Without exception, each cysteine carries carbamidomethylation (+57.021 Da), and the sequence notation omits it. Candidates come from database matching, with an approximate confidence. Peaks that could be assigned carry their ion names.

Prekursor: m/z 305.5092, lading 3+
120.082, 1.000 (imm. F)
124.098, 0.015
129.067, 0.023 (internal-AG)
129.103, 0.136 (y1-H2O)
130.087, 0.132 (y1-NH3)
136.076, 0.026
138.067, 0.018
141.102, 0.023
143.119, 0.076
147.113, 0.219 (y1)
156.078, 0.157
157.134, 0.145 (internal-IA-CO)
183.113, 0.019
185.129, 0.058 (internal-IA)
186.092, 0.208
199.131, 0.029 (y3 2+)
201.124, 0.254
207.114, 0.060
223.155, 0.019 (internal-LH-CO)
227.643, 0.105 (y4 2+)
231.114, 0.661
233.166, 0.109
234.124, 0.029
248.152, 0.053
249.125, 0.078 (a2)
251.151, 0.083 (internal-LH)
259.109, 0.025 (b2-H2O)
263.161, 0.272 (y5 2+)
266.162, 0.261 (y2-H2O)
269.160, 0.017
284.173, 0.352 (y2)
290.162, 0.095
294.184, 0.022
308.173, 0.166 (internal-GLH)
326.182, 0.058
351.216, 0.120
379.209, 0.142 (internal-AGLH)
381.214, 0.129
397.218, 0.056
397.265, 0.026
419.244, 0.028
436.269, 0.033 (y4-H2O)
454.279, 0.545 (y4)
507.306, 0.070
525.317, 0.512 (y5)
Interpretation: EFIAGLHK
Probability correct: 0.99
Modifications: none; Precursor error: +3.9 ppm; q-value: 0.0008; Precursor neutral mass: 913.506 Da

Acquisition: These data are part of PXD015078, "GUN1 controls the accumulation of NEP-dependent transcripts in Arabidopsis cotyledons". Taxonomy: Arabidopsis thaliana. Sample conditions: strain: Col-0; genotype: wild type; material: seedlings (cotyledons); treatment: none (no lincomycin); time: 6 days after sowing; extract: soluble protein fraction. Digestion: trypsin. The peptides were measured on Q Exactive.